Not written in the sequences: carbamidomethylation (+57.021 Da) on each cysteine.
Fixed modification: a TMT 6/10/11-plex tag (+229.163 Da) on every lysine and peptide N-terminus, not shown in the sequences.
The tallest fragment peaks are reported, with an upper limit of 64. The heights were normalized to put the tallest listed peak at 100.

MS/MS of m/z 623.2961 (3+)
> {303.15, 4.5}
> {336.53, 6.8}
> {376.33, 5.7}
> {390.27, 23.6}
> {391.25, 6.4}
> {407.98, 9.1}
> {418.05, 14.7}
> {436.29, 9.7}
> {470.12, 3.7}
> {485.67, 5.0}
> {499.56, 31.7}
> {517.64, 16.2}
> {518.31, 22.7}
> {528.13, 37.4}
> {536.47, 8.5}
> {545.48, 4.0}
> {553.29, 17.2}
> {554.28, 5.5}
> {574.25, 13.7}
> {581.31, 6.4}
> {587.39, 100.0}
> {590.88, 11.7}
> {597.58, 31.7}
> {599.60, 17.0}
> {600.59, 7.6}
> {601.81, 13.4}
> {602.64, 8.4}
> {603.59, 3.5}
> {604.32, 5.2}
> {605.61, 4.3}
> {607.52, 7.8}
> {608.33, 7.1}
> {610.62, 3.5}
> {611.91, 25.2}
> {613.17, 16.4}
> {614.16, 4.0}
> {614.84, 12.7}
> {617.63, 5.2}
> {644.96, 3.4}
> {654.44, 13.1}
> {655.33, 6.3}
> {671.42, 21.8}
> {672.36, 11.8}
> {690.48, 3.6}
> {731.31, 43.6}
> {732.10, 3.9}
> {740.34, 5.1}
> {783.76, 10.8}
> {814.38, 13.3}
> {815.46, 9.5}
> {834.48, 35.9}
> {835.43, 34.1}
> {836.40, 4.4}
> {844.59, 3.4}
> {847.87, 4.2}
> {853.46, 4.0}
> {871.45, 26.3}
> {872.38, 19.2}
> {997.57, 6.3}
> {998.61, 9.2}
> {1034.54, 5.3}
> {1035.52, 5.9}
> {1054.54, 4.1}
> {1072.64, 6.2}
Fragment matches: 528.13 = b7^2, 834.48 = b5, 499.56 = b6^2, 871.45 = y7, 390.27 = y3 or b1, 671.42 = b4, 553.29 = y4, 517.64 = y8^2, 814.38 = y6, 654.44 = y5, 672.36 = b4 M+1, 783.76 = b11^2, 436.29 = y7^2, 407.98 = y6^2, 655.33 = y5 M+1, 997.57 = b6, 554.28 = y4 M+1, 1034.54 = y8, 303.15 = y2, 1054.54 = b7
Match: CPLAYYGCTYSQR
Confidence in the match: almost certain
Chemical formula: C79[13C]4H123N20[15N]O24S2
Matched intensity: 36%
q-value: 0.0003
Stretches of unproven order: C1-A4, Y10-S11, Q12-R13

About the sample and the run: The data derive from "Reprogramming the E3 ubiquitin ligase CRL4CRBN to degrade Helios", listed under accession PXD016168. Taxon: Homo sapiens. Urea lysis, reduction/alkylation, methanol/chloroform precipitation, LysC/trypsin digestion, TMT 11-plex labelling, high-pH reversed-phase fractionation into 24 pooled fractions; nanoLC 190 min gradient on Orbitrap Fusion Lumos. Proteolytic enzyme: trypsin. Fragment spectra were generated by CID and measured on Orbitrap Fusion Lumos. The fragment scans are low resolution (about ±0.5 m/z).